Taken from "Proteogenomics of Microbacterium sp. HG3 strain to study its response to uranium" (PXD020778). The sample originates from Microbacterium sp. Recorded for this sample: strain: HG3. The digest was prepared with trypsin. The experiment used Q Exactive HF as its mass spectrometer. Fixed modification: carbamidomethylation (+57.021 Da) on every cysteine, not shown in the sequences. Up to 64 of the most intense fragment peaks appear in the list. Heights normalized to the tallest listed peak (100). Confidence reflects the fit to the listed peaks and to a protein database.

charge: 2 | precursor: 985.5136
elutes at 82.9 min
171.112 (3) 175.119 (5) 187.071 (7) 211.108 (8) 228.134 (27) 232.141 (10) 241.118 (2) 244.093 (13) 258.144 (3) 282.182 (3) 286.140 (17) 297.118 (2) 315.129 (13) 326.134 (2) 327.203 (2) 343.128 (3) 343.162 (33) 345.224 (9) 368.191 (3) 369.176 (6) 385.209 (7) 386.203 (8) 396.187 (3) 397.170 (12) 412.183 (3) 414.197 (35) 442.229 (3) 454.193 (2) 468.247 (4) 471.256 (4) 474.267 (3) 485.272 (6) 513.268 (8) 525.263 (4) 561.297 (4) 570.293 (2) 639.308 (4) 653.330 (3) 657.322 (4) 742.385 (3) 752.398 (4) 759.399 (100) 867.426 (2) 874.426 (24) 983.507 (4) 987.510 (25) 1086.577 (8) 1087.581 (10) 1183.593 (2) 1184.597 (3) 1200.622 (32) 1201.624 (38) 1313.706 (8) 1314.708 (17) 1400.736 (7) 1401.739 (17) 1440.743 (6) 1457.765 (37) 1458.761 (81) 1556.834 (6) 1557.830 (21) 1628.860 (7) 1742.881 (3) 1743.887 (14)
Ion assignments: 171.11 AV internal, 175.12 y_1, 187.07 DA internal, 211.11 b_2-NH3, 228.13 b_2, 232.14 y_2, 244.09 QD internal, 258.14 GSI internal, 286.14 DAV internal, 315.13 QDA internal, 326.13 b_3-NH3, 327.20 INV internal, 343.16 b_3, 345.22 y_3, 386.20 a_4, 396.19 b_4-H2O, 397.17 b_4-NH3, 414.20 b_4, 442.23 NVLD internal, 474.27 y_4, 485.27 a_5, 513.27 b_5, 561.30 y_5, 570.29 b_6, 639.31 b_7-H2O, 657.32 b_7, 752.40 b_8-H2O, 759.40 y_7, 867.43 b_9-NH3, 874.43 y_8, 983.51 b_10, 987.51 y_9, 1086.58 y_10, 1087.58 y_10 isotope, 1183.59 y_11-NH3, 1200.62 y_11, 1201.62 y_11 isotope, 1313.71 y_12, 1400.74 y_13, 1440.74 y_14-NH3, 1457.77 y_14, 1556.83 y_15, 1742.88 y_17
First choice: VQDAVGSINVLDPTSELGR - secure
Modified residues: none; Theoretical neutral mass: 1969.0116 Da; Mass error: +0.5 ppm; Intensity explained: 73%; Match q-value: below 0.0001; Measured neutral mass: 1969.013 Da